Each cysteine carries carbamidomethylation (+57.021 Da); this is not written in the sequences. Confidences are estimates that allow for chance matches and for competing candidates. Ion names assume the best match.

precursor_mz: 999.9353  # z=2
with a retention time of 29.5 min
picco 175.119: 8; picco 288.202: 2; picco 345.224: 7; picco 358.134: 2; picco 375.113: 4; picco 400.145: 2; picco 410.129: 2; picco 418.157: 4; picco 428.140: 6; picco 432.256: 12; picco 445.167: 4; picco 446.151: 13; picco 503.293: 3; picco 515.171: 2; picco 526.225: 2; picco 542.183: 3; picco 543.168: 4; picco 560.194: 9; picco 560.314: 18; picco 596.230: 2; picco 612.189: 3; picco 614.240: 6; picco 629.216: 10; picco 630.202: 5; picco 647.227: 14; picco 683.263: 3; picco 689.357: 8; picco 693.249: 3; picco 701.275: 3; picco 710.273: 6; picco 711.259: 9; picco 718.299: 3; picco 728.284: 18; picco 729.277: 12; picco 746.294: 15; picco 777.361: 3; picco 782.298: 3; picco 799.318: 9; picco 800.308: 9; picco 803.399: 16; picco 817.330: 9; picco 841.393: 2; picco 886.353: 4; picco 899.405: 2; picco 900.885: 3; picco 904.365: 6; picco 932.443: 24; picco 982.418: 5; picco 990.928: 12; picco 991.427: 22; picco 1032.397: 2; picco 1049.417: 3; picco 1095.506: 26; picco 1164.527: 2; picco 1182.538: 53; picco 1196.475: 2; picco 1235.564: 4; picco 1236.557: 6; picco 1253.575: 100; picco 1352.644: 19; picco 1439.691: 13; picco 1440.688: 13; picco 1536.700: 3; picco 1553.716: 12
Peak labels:
175.12,y1 +R
288.20,y2 +I
345.22,y3 +G
432.26,y4 +S
503.29,y5 +A
560.31,y6 +G
689.36,y7 +E
803.40,y8 +N
932.44,y9 +E
1095.51,y10 +Y
1182.54,y11 +S
1253.58,y12 +A
1352.64,y13 +V
1553.72,y15 +NS
777.36,y15++
841.39,y17++ +GA
375.11,b4
446.15,b5 +A
560.19,b6 +N
647.23,b7 +S
746.29,b8 +V
817.33,b9 +A
904.37,b10 +S
1196.48,b12 +YE
1164.53,y11-H2O
1235.56,y12-H2O
1236.56,y12-NH3
1536.70,y15-NH3
428.14,b5-H2O
542.18,b6-H2O
543.17,b6-NH3
629.22,b7-H2O
630.20,b7-NH3
728.28,b8-H2O
799.32,b9-H2O
800.31,b9-NH3
886.35,b10-H2O
1049.42,b11-H2O
418.16,a5
718.30,a8
990.93,prec-H2O++
991.43,prec-NH3++
358.13,internal DGAN
Matches:
1. DSDGANSVASYENEGASGIR [very high]
Modifications: none | Formula: C79H123N25O36 | Monoisotopic mass: 1997.8563 Da | Intensity explained: 83% | Cleavages seen: 17 of 19 | Precursor neutral mass: 1997.856 Da | Residues the ladder does not order: D1-D3

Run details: Sample conditions: run type: standard. How were the ions fragmented? By HCD. These are synthetic peptides, not a digest.